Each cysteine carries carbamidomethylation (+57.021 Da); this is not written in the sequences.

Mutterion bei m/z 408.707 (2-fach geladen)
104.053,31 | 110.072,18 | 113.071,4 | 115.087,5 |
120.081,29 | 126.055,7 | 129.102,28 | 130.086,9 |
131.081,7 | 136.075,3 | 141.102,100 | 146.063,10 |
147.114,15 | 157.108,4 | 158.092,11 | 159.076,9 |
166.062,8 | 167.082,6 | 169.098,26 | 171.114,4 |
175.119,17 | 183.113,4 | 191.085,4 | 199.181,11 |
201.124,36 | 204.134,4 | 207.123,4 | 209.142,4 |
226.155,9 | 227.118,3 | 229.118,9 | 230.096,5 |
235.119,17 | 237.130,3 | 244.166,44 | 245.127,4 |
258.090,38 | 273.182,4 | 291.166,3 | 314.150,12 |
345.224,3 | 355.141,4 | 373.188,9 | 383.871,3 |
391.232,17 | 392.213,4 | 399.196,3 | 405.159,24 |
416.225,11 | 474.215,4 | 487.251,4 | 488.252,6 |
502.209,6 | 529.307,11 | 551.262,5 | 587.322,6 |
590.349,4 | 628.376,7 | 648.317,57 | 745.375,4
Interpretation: APPCFPK
P(correct): 99%
Other possibilities: none found
Mods: only the fixed ones; Elemental formula: C38H57N9O9S; Calculated monoisotopic mass: 815.4000 Da; Explained intensity: 57%; Backbone bonds with an ion: 6 of 6; Order not shown by the fragments: none
Identified fragments: 141.102 -> a2 | 648.317 -> y5 | 244.166 -> y2 | 258.090 -> internal PC | 120.081 -> imm F | 129.102 -> y1-H2O | 169.098 -> b2 | 405.159 -> internal PCF | 391.232 -> y3 | 147.114 -> y1 | 226.155 -> y2-H2O | 373.188 -> y6^2 | 130.086 -> y1-NH3 | 502.209 -> internal PPCF | 551.262 -> y4 | 230.096 -> internal PC-CO | 745.375 -> y6 | 355.141 -> internal PPC | 245.127 -> internal FP

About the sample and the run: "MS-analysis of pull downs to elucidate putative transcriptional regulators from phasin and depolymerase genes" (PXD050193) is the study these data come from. Sample origin: Cupriavidus necator H16. Sample details: strain: Re2058/pCB113 (derived from H16); material: promoter pull-down eluate from crude protein extract; medium: mineral salts medium with canola oil and urea; treatment: promoter DNA pull-down. Enzyme: trypsin. The measurements were made on Q Exactive HF. Fragment peaks have been charge-reduced to 1+ wherever their charge could be determined.